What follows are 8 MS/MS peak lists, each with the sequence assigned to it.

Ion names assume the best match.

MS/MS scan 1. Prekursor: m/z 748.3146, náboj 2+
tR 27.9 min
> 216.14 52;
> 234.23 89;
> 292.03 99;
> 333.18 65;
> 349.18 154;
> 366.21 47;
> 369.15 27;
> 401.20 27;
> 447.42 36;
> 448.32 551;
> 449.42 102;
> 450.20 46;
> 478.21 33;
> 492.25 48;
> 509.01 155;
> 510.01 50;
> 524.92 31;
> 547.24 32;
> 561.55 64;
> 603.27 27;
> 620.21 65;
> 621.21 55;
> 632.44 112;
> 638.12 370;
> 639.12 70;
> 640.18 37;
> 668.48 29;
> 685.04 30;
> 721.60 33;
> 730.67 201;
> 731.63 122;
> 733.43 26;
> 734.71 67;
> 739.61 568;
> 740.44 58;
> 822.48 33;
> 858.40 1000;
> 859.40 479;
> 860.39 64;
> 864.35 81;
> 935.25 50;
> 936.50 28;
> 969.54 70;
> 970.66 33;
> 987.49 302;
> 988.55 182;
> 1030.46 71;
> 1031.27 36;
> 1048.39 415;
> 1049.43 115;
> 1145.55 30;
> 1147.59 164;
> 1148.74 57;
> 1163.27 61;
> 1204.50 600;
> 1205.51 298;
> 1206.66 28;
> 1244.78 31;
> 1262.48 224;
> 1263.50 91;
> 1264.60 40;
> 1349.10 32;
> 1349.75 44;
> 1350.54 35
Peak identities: y(2) at 234.23 | y(3) at 333.18 | y(4) at 448.32 | y(6) at 632.44 | y(8) at 858.40 | y(9) at 987.49 | y(10) at 1147.59 | y(11) at 1204.50 | y(12)(2+) at 668.48 | b(2) at 292.03 | b(3) at 349.18 | b(4) at 509.01 | b(5) at 638.12 | b(7) at 864.35 | b(8) at 935.25 | b(9) at 1048.39 | b(10) at 1163.27 | b(11) at 1262.48 | y(2)-18 at 216.14 | y(9)-18 at 969.54 | b(5)-18 at 620.21 | b(9)-18 at 1030.46 | p-18(2+) at 739.61 | y(4) M+1 at 449.42 | b(4) M+1 at 510.01 | b(5) M+1 at 639.12 | y(8) M+1 at 859.40 | y(9)-18 M+1 at 970.66 | y(9) M+1 at 988.55 | b(9)-18 M+1 at 1031.27 | b(9) M+1 at 1049.43 | y(10) M+1 at 1148.74 | y(11) M+1 at 1205.51 | b(11) M+1 at 1263.50
Putative peptide: C[Carbamidomethyl]MGC[Carbamidomethyl]EPEAIDVSK
Conf.: secure

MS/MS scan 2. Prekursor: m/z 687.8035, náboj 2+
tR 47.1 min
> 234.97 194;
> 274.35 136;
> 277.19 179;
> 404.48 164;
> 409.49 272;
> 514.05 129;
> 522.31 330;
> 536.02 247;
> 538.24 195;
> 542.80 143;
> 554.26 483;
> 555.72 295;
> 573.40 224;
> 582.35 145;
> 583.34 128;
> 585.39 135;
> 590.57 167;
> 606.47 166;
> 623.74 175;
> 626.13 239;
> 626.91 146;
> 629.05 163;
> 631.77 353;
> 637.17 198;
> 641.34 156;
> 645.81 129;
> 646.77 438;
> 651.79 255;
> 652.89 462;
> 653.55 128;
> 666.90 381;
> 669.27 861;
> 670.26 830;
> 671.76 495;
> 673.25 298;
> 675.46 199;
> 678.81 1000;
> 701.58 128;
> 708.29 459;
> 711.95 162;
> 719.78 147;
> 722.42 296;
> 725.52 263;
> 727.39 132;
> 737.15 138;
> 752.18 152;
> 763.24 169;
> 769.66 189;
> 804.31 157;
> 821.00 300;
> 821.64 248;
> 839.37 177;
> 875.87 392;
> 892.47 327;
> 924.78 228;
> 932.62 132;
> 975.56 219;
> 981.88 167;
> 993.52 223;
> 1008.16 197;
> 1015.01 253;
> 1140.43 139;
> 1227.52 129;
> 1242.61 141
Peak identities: y(2) at 234.97 | y(5) at 554.26 | y(8) at 839.37 | b(4) at 536.02 | b(6) at 708.29 | b(8) at 892.47 | b(9) at 993.52 | b(10) at 1140.43 | y(11)-18 at 1242.61 | b(7)-17 at 804.31 | b(9)-18 at 975.56 | p-18(2+) at 678.81
Putative peptide: NNFC[Carbamidomethyl]ATIATFES
Conf.: secure

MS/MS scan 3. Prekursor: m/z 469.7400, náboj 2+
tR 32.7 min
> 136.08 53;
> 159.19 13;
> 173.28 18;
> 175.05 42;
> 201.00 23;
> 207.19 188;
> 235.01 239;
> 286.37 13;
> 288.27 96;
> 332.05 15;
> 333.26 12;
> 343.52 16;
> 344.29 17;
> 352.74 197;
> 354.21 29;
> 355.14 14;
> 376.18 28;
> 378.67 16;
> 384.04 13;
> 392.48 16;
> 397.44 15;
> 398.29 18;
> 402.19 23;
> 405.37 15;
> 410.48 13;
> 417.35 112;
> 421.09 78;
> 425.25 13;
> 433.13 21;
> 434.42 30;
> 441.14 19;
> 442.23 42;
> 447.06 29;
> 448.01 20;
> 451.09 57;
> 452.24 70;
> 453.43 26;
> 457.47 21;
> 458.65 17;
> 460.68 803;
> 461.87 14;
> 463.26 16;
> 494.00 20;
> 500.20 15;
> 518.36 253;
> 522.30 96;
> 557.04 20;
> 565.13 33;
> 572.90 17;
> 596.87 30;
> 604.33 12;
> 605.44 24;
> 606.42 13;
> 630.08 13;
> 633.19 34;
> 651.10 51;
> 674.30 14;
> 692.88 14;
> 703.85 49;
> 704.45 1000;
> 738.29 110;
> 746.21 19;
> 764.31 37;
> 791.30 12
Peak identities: y(1) at 175.05 | y(2) at 288.27 | y(3) at 417.35 | y(4) at 518.36 | y(5) at 704.45 | y(5)(2+) at 352.74 | y(6)(2+) at 434.42 | b(2) at 235.01 | b(3) at 421.09 | b(4) at 522.30 | b(5) at 651.10 | b(6) at 764.31 | b(5)-18 at 633.19 | a(2) at 207.19 | p-18(2+) at 460.68 | imm Y at 136.08
Putative peptide: AYWTEIR
Conf.: secure

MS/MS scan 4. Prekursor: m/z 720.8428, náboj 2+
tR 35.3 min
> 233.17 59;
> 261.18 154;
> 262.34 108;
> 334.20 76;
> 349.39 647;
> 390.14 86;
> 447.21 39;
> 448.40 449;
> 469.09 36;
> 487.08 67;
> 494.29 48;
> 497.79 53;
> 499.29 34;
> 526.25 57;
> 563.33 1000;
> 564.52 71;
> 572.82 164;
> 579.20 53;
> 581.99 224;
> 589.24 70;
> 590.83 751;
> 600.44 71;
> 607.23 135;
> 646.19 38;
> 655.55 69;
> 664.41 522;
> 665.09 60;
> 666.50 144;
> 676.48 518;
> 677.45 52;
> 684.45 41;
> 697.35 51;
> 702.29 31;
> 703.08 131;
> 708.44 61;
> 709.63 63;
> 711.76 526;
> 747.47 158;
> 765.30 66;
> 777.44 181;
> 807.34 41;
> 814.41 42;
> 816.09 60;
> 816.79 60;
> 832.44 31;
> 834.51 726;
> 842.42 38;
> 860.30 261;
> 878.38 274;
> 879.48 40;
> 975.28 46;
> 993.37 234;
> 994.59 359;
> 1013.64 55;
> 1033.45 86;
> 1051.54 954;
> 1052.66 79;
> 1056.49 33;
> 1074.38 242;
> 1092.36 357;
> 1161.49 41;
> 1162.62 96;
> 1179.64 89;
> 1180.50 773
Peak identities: y(3) at 349.39 | y(4) at 448.40 | y(5) at 563.33 | y(6) at 676.48 | y(7) at 777.44 | y(8) at 834.51 | y(9) at 994.59 | y(9)(2+) at 497.79 | y(10) at 1051.54 | y(10)(2+) at 526.25 | y(11) at 1180.50 | y(11)(2+) at 590.83 | b(2) at 261.18 | b(3) at 390.14 | b(4) at 447.21 | b(5) at 607.23 | b(7) at 765.30 | b(8) at 878.38 | b(9) at 993.37 | b(10) at 1092.36 | b(11) at 1179.64 | y(10)-18 at 1033.45 | y(11)-18 at 1162.62 | y(11)-18(2+) at 581.99 | b(5)-18 at 589.24 | b(6)-18 at 646.19 | b(7)-18 at 747.47 | b(8)-18 at 860.30 | b(10)-18 at 1074.38 | b(11)-18 at 1161.49 | a(2) at 233.17 | a(5) at 579.20 | b(6) or y(12)(2+) at 664.41 | p-18(2+) at 711.76 | y(5) M+1 at 564.52 | y(6) M+1 at 677.45 | b(8) M+1 at 879.48 | y(10) M+1 at 1052.66
Putative peptide: IFEGC[Carbamidomethyl]GTIDVSSR
Conf.: secure

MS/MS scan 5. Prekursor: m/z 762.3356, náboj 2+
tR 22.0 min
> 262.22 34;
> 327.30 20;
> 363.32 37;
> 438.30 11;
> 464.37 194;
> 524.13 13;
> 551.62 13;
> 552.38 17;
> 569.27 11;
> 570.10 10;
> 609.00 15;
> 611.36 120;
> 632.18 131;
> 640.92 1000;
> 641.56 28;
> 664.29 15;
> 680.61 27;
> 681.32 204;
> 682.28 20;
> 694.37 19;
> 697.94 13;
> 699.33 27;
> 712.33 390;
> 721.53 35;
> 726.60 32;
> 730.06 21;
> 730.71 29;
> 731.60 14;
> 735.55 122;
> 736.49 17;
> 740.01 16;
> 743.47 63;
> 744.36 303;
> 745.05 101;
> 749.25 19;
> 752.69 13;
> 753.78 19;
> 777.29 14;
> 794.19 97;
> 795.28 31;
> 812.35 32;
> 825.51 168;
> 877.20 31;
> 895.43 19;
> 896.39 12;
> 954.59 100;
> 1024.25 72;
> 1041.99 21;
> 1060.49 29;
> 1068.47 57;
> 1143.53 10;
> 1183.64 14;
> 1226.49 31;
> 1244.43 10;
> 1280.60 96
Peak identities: y(2) at 262.22 | y(3) at 363.32 | y(4) at 464.37 | y(5) at 611.36 | y(6) at 712.33 | y(7) at 825.51 | y(8) at 954.59 | y(9) at 1068.47 | y(11) at 1280.60 | y(11)(2+) at 640.92 | b(6) at 699.33 | b(7) at 812.35 | b(9) at 1060.49 | b(6)-18 at 681.32 | b(7)-18 at 794.19
Putative peptide: ENPDNEITM[Oxidation]TTSR
Conf.: secure

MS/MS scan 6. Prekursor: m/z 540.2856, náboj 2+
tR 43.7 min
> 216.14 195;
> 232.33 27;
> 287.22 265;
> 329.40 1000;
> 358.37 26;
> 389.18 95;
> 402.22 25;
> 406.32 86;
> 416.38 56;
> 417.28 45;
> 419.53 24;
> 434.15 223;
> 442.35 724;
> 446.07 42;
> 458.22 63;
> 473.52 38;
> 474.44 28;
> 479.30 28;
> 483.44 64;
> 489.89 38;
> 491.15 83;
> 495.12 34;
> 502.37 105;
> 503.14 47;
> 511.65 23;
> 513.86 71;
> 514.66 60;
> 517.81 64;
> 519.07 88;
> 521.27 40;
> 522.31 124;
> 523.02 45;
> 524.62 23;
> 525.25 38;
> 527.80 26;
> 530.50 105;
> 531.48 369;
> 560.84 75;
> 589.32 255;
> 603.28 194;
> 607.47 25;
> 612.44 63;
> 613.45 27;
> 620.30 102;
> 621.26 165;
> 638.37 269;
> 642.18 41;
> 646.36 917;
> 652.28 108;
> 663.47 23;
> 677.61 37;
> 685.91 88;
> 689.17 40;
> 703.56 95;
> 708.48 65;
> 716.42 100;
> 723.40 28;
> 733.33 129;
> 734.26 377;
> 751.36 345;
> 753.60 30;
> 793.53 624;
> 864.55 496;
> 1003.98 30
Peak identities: y(2) at 232.33 | y(3) at 329.40 | y(4) at 442.35 | y(5) at 589.32 | y(6) at 646.36 | y(7) at 793.53 | y(8) at 864.55 | y(9)(2+) at 489.89 | b(2) at 216.14 | b(3) at 287.22 | b(4) at 434.15 | b(5) at 491.15 | b(6) at 638.37 | b(7) at 751.36 | b(4)-18 at 416.38 | b(6)-18 at 620.30 | b(6)-17 at 621.26 | a(4) at 406.32 | a(7) at 723.40 | p-18(2+) at 531.48
Putative peptide: TNAFGFLPGR
Conf.: secure

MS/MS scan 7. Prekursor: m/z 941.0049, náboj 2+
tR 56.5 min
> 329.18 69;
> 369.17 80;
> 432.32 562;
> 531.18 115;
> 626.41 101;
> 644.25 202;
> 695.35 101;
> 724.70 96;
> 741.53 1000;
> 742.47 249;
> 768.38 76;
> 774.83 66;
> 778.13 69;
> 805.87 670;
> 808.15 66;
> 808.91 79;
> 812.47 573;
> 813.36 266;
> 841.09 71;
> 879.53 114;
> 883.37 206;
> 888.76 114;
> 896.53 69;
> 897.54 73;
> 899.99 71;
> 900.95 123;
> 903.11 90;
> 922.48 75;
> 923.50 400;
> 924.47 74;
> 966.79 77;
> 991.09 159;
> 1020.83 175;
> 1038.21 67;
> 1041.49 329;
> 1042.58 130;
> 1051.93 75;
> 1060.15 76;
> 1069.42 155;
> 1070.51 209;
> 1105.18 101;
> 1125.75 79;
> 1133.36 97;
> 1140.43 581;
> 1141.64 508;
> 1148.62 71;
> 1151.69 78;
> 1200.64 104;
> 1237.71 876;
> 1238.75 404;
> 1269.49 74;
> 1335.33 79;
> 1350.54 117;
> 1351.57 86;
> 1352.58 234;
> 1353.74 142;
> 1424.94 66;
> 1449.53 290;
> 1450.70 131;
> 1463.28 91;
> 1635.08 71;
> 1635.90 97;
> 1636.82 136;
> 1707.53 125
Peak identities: y(3) at 432.32 | y(4) at 531.18 | y(6) at 741.53 | y(7) at 812.47 | y(8) at 883.37 | y(10) at 1041.49 | y(12) at 1237.71 | y(13) at 1352.58 | y(15)(2+) at 805.87 | b(11) at 1069.42 | b(14) at 1350.54 | b(15) at 1449.53 | b(16) at 1635.90 | y(9)-18 at 922.48 | y(5)-18 or b(6)-18 at 626.41 | b(6) or y(5) at 644.25 | b(9)-18 or y(9)-17 at 923.50 | y(11) or b(12) at 1140.43 | y(6) M+1 at 742.47 | y(7) M+1 at 813.36 | y(10) M+1 at 1042.58 | y(12) M+1 at 1238.75 | b(14) M+1 at 1351.57 | y(13) M+1 at 1353.74 | b(15) M+1 at 1450.70
Putative peptide: TAVWADPVTGAAPLVWAR
Conf.: secure

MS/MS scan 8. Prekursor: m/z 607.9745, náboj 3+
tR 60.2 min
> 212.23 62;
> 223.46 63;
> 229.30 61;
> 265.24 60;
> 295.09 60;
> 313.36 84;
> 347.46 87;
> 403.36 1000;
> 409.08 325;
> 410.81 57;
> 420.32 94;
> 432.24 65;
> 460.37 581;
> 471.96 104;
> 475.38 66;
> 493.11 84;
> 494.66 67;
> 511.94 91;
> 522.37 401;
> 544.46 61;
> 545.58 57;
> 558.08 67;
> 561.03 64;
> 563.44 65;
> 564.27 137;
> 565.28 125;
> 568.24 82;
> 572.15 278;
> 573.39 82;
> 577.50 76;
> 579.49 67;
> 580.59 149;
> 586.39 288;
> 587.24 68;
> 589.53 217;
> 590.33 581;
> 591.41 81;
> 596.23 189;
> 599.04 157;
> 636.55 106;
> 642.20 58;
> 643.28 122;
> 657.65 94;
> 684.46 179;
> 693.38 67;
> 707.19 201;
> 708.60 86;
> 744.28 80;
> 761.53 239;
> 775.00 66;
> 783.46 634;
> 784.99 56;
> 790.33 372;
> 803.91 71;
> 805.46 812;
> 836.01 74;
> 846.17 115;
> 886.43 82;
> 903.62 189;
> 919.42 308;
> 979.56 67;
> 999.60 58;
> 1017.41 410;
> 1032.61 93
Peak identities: y(3) at 409.08 | y(4) at 522.37 | y(5) at 708.60 | y(6) at 805.46 | y(6)(2+) at 403.36 | y(7) at 919.42 | y(7)(2+) at 460.37 | y(8) at 1032.61 | y(9)(2+) at 590.33 | y(11)(2+) at 684.46 | y(13)(2+) at 783.46 | b(6) at 586.39 | b(7) at 643.28 | b(8) at 790.33 | b(9) at 903.62 | b(10) at 1017.41 | b(6)-18 at 568.24 | b(6) M+1 at 587.24
Putative peptide: AGQPTMGFLNPWLYAR
Conf.: secure

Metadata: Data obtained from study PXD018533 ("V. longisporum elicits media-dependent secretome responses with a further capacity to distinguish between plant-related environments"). The sample analysed here came from Verticillium longisporum. The sample: strain: Vl43; material: culture supernatant (exoproteome); medium: simulated xylem medium; time: 4 days in test medium after 4 days pre-culture. Cleavage enzyme: trypsin. Instrument: LTQ Orbitrap Velos, CID. Low-resolution MS/MS; allow 0.5 m/z on fragment masses.